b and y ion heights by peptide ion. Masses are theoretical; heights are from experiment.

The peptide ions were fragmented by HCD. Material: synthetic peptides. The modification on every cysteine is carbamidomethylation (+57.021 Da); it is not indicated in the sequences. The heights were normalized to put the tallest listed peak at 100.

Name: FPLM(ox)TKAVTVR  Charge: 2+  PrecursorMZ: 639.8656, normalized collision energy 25
m/z 175.119; abundance 26; ion y1
m/z 245.128; abundance 13; ion b2
m/z 358.213; abundance 13; ion b3
m/z 375.235; abundance 10; ion y3
m/z 461.263; abundance 9; ion y8++
m/z 474.303; abundance 5; ion y4
m/z 505.248; abundance 12; ion b4
m/z 517.805; abundance 45; ion y9++
m/z 545.341; abundance 18; ion y5
m/z 566.331; abundance 100; ion y10++
m/z 606.296; abundance 6; ion b5
m/z 673.436; abundance 7; ion y6
m/z 734.391; abundance 7; ion b6
m/z 774.483; abundance 16; ion y7
m/z 904.496; abundance 5; ion b8
m/z 921.519; abundance 19; ion y8
m/z 1034.603; abundance 26; ion y9

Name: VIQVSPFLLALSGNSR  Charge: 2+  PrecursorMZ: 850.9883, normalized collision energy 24
m/z 175.119; abundance 1; ion y1
m/z 213.160; abundance 12; ion b2
m/z 262.151; abundance 2; ion y2
m/z 341.218; abundance 70; ion b3
m/z 376.194; abundance 1; ion y3
m/z 433.215; abundance 9; ion y4
m/z 440.287; abundance 25; ion b4
m/z 520.247; abundance 18; ion y5
m/z 527.319; abundance 28; ion b5
m/z 539.306; abundance 1; ion y10++
m/z 587.833; abundance 6; ion y11++
m/z 624.372; abundance 1; ion b6
m/z 631.349; abundance 6; ion y12++
m/z 633.331; abundance 13; ion y6
m/z 680.883; abundance 1; ion y13++
m/z 704.369; abundance 21; ion y7
m/z 744.912; abundance 20; ion y14++
m/z 771.440; abundance 2; ion b7
m/z 801.454; abundance 2; ion y15++
m/z 817.453; abundance 15; ion y8
m/z 884.524; abundance 5; ion b8
m/z 930.537; abundance 6; ion y9
m/z 997.608; abundance 5; ion b9
m/z 1068.645; abundance 4; ion b10
m/z 1077.605; abundance 3; ion y10
m/z 1174.658; abundance 100; ion y11
m/z 1181.729; abundance 3; ion b11
m/z 1261.690; abundance 64; ion y12
m/z 1268.761; abundance 2; ion b12
m/z 1360.758; abundance 26; ion y13
m/z 1488.817; abundance 7; ion y14
m/z 1526.858; abundance 1; ion b15

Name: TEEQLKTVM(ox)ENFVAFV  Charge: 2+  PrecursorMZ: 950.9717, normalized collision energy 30
m/z 118.086; abundance 2; ion y1
m/z 231.098; abundance 35; ion b2
m/z 265.155; abundance 60; ion y2
m/z 336.192; abundance 9; ion y3
m/z 360.140; abundance 17; ion b3
m/z 435.260; abundance 3; ion y4
m/z 488.199; abundance 22; ion b4
m/z 538.768; abundance 5; ion b9++
m/z 601.283; abundance 27; ion b5
m/z 603.290; abundance 14; ion b10++
m/z 660.311; abundance 54; ion b11++
m/z 729.378; abundance 12; ion b6
m/z 733.845; abundance 100; ion b12++
m/z 783.379; abundance 3; ion b13++
m/z 818.898; abundance 3; ion b14++
m/z 830.425; abundance 11; ion b7
m/z 929.494; abundance 18; ion b8
m/z 1076.529; abundance 14; ion b9
m/z 1205.572; abundance 7; ion b10
m/z 1319.615; abundance 13; ion b11
m/z 1466.683; abundance 6; ion b12
m/z 1565.752; abundance 4; ion b13